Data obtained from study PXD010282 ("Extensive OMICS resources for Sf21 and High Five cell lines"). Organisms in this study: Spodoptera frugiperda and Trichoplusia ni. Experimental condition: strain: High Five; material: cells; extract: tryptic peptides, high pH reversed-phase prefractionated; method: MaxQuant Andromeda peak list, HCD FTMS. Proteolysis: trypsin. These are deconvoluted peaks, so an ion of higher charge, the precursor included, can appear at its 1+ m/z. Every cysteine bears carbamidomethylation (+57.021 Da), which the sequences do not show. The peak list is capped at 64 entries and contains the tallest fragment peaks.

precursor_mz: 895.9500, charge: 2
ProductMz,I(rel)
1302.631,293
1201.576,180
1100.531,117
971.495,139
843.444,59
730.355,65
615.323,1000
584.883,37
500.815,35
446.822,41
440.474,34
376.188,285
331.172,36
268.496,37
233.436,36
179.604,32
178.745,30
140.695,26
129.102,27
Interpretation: LFDLTTEQIDPQTNR (confidence 99%)
Formula: C77H123N21O28 | Error: +0.4 ppm | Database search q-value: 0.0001 | Measured neutral mass: 1789.885 Da | Order taken from the database: L1-D3, P11-R15
Fragment assignments:
615.32 → y5
1302.63 → y11
376.19 → b3
1201.58 → y10
971.50 → y8
1100.53 → y9
730.36 → y6
843.44 → y7